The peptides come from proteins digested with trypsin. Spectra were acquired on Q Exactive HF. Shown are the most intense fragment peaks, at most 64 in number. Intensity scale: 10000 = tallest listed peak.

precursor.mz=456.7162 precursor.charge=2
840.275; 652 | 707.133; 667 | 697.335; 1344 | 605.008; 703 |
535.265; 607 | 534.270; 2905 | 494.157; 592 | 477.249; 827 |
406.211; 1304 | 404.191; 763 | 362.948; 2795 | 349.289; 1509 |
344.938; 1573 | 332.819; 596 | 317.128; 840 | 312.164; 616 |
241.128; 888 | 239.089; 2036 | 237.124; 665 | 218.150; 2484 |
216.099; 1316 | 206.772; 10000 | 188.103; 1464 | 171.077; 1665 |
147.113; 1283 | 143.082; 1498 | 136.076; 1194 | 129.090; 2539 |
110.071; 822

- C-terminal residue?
  K, that is, lysine.

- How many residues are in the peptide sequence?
  A total of 9 residues.

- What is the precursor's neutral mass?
  The expression (m/z − 1.00728) × 2 evaluates to 911.418 Da.

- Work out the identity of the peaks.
  147.113: y1, 218.150: y2, 406.211: y4, 477.249: y5, 534.270: y6, 697.335: y7, 216.099: b2, 188.103: a2, 317.128: internal GAGM, 136.076: imm. Y

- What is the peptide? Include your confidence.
  NTYGAGMAK, 0.99

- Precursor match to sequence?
  The m/z should be 456.7158 in theory, so the error is +0.8 ppm.

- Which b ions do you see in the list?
  b2.

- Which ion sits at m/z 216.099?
  m/z 216.099, ion b2, the first 2 residues (NT), charge 1+.